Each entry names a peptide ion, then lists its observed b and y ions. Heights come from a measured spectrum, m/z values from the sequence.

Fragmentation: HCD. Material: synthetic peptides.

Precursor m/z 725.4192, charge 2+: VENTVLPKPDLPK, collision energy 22
147.113 2 y1
229.118 10 b2
244.166 34 y2
357.250 29 y3
444.209 18 b4
543.277 28 b5
554.342 3 y10 2+
569.329 14 y5
611.364 61 y11 2+
656.361 31 b6
675.885 5 y12 2+
794.477 100 y7
907.561 81 y8
1006.630 21 y9
1093.589 25 b10
1107.677 5 y10
1206.673 30 b11
1221.720 10 y11

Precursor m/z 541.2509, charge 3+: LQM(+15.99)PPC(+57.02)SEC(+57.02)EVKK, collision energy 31
147.113 20 y1
242.150 32 b2
275.208 8 y2
374.276 4 y3
389.185 7 b3
440.216 2 y7 2+
486.238 3 b4
503.319 2 y4
568.757 24 y9 2+
583.291 4 b5
617.284 100 y10 2+
663.349 9 y5
690.801 37 y11 2+
754.831 3 y12 2+
792.392 5 y6
879.424 10 y7
1039.455 4 y8
1136.507 13 y9
1233.560 5 y10

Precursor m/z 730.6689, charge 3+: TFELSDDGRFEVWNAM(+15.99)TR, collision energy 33
175.119 16 y1
249.123 100 b2
276.167 5 y2
378.166 46 b3
397.684 2 y6 2+
423.202 2 y3
491.250 5 b4
494.239 6 y4
608.282 14 y5
663.325 3 y10 2+
691.835 48 y11 2+
749.349 32 y12 2+
794.361 15 y6
806.862 22 y13 2+
850.378 84 y14 2+
893.430 8 y7
906.920 83 y15 2+
971.442 99 y16 2+
1021.458 2 b9
1022.472 4 y8
1169.541 4 y9
1297.570 4 b11
1396.638 4 b12

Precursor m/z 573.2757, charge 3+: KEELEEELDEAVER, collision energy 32
175.119 26 y1
202.119 2 y3 2+
237.637 1 y4 2+
258.145 7 b2
302.158 1 y5 2+
304.162 25 y2
315.161 1 b5 2+
359.672 1 y6 2+
379.682 2 b6 2+
387.187 9 b3
403.230 44 y3
416.214 2 y7 2+
444.203 2 b7 2+
474.267 69 y4
500.271 15 b4
500.745 1 b8 2+
558.259 1 b9 2+
603.310 61 y5
622.780 1 b10 2+
629.314 24 b5
718.337 100 y6
758.357 30 b6
831.421 21 y7
887.399 55 b7
960.463 5 y8
1000.483 6 b8
1089.506 1 y9
1115.510 9 b9
1244.553 2 b10
1315.590 1 b11